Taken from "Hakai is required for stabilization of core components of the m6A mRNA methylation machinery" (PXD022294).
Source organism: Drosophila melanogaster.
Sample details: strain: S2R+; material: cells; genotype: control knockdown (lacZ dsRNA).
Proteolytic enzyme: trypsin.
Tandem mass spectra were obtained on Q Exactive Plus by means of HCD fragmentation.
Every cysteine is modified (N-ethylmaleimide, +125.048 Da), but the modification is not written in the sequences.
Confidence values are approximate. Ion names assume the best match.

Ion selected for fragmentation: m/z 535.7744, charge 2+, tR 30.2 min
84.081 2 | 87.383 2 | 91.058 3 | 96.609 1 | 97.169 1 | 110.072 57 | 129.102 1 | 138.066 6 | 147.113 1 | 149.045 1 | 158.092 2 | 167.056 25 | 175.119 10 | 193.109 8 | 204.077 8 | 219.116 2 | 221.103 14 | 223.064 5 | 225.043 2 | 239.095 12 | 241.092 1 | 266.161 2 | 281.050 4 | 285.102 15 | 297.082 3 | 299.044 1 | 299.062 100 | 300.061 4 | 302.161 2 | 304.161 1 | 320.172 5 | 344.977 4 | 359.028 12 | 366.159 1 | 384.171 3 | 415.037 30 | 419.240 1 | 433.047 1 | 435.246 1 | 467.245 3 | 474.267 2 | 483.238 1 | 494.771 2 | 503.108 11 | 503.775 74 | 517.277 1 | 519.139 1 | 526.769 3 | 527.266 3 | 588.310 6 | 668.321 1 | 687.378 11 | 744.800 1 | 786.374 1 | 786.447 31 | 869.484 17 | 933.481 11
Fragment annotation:
110.072,immonium H
158.092,y1-NH3
175.119,y1
221.103,b2-CH4SO
285.102,b2
304.161,y2
320.172,b3-CH4SO
366.159,b3-H2O
384.171,b3
419.240,b4-CH4SO
435.246,y8-CH4SO 2+
467.245,y8 2+
474.267,y4
483.238,b4
503.775,precursor-CH4SO 2+
526.769,precursor-H2O 2+
527.266,precursor-NH3 2+
588.310,y5
668.321,b6
687.378,y6
786.447,y7
869.484,y8-CH4SO
933.481,y8
Sequences that fit:
1. HM(ox)VVNAVER	almost certain, 99%
Elemental formula: C44H75N15O14S; Matched intensity: 51%; Cleavages seen: 8 of 8; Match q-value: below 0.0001; Source protein: Not1, isoform H (Not1, A0A0B4LEZ3)